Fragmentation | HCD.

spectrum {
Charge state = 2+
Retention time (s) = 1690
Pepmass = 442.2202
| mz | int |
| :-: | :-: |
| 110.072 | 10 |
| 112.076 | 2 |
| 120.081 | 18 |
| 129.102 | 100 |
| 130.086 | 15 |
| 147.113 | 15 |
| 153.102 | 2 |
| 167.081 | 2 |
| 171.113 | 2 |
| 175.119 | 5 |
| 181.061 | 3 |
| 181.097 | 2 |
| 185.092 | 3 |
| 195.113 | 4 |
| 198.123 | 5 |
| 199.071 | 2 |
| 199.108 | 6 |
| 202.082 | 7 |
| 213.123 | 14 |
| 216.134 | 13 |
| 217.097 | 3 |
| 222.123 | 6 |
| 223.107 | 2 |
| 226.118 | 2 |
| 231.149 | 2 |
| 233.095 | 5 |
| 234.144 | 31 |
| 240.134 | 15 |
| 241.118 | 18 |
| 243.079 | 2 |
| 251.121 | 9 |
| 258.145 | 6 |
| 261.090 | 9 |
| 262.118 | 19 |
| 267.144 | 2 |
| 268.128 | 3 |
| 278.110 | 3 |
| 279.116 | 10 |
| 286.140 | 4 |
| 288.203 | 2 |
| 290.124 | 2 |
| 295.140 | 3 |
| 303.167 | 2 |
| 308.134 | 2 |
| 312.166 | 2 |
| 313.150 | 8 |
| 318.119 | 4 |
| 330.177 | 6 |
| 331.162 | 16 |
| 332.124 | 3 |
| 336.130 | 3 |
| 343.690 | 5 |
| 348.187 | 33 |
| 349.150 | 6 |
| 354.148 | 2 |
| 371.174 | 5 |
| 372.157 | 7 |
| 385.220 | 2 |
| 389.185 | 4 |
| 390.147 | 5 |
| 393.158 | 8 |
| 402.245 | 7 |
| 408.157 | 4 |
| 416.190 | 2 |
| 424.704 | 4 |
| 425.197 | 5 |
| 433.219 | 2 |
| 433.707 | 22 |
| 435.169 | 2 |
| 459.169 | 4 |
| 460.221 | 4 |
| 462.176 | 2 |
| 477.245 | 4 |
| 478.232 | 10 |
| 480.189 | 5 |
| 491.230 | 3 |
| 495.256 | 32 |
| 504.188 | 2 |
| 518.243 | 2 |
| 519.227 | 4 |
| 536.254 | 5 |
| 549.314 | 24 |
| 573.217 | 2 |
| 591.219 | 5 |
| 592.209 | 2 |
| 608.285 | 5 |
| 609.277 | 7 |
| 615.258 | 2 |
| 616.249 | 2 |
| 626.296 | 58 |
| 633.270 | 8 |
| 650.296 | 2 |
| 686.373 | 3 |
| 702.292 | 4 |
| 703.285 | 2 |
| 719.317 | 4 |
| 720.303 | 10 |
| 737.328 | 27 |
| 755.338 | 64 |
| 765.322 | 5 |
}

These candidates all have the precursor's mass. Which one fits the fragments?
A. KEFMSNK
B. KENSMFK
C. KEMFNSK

Pick C, KEMFNSK. Matched fragment ions of the b and y series: 7 for A, 5 for B and 11 for C.

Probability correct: 0.99
Peaks accounted for: 120.08 -> F immonium, 129.10 -> y(1)-H2O, 130.09 -> y(1)-NH3, 147.11 -> y(1), 202.08 -> NS internal, 216.13 -> y(2)-H2O, 233.10 -> EM-CO internal, 234.14 -> y(2), 240.13 -> b(2)-H2O, 241.12 -> b(2)-NH3, 243.08 -> EM-H2O internal, 251.12 -> MF-CO internal, 258.15 -> b(2), 261.09 -> EM internal, 262.12 -> FN internal, 279.12 -> MF internal, 330.18 -> y(3)-H2O, 331.16 -> y(3)-NH3, 348.19 -> y(3), 349.15 -> FNS internal, 371.17 -> b(3)-H2O, 372.16 -> b(3)-NH3, 389.19 -> b(3), 390.15 -> EMF-H2O internal, 393.16 -> MFN internal, 408.16 -> EMF internal, 433.22 -> p-H2O++, 433.71 -> p-NH3++, 477.25 -> y(4)-H2O, 478.23 -> y(4)-NH3, 480.19 -> MFNS internal, 495.26 -> y(4), 518.24 -> b(4)-H2O, 519.23 -> b(4)-NH3, 536.25 -> b(4), 608.29 -> y(5)-H2O, 626.30 -> y(5), 633.27 -> b(5)-NH3, 650.30 -> b(5), 719.32 -> b(6)-H2O, 720.30 -> b(6)-NH3, 737.33 -> b(6), 755.34 -> y(6)